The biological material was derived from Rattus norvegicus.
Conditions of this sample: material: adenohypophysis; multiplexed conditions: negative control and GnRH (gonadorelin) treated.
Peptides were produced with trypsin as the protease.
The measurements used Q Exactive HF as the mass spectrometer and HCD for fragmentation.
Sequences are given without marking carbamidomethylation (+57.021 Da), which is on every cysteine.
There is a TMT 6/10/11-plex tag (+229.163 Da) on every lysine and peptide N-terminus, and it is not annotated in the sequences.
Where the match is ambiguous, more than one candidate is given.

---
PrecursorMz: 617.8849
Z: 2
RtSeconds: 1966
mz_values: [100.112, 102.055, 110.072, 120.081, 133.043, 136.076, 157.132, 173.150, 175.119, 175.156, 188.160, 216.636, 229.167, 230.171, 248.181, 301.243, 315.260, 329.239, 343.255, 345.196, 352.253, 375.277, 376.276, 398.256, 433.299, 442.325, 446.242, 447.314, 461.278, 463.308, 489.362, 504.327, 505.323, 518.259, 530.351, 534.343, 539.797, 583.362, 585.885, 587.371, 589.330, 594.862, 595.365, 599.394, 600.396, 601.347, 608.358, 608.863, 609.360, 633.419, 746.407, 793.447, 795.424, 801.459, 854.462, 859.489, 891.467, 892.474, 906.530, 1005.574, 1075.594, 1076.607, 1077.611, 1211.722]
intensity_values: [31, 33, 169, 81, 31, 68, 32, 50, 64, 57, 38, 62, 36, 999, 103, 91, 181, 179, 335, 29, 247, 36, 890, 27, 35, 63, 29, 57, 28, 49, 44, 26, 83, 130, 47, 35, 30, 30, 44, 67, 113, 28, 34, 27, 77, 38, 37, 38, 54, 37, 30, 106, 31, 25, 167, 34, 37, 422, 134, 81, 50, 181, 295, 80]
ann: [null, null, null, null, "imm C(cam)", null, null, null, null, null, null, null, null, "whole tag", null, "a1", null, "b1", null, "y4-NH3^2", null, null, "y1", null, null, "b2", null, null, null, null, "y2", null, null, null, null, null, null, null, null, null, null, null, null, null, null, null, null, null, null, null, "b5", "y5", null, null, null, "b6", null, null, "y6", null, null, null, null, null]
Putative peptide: VLSCGLK
P(correct): 45%
Runners-up: VIGSCIK (10%)
Measured neutral mass: 1233.755 Da